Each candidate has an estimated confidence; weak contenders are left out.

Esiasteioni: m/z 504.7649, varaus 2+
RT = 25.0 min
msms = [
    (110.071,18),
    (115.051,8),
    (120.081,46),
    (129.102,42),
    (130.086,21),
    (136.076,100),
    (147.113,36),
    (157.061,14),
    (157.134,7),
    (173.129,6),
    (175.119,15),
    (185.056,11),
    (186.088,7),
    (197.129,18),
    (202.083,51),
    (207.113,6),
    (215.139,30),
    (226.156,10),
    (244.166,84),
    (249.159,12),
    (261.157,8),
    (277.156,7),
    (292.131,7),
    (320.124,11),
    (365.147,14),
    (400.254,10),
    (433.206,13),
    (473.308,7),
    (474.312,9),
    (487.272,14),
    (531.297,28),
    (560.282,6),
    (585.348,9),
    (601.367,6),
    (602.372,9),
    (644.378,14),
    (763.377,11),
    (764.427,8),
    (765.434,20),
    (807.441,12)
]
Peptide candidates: {"SNYIMGVPK": 0.99}
Modified residues: none; Chemical formula: C45H73N11O13S; Calculated mass: 1007.5110 Da; Bonds covered: 6 of 8
Labelled peaks: y1 = 147.113; y2 = 244.166; y4 = 400.254; y5 = 531.297; y6 = 644.378; y7 = 807.441; b2 = 202.083; b3 = 365.147; y1-H2O = 129.102; y1-NH3 = 130.086; y2-H2O = 226.156; b2-NH3 = 185.056; internal VP = 197.129; internal YI-CO = 249.159; internal YI = 277.156; Y immonium = 136.076

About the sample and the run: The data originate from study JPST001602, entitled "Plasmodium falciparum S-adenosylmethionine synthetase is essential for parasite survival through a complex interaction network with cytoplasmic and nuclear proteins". Conditions of this sample: organism: Plasmodium falciparum; strain: NF54; extract: streptavidin pull-down of biotinylated proteins; method: nanoLC-MS/MS Orbitrap Exploris 480 DDA positive mode. Enzymatic digestion was performed using trypsin. How were the ions fragmented? By HCD.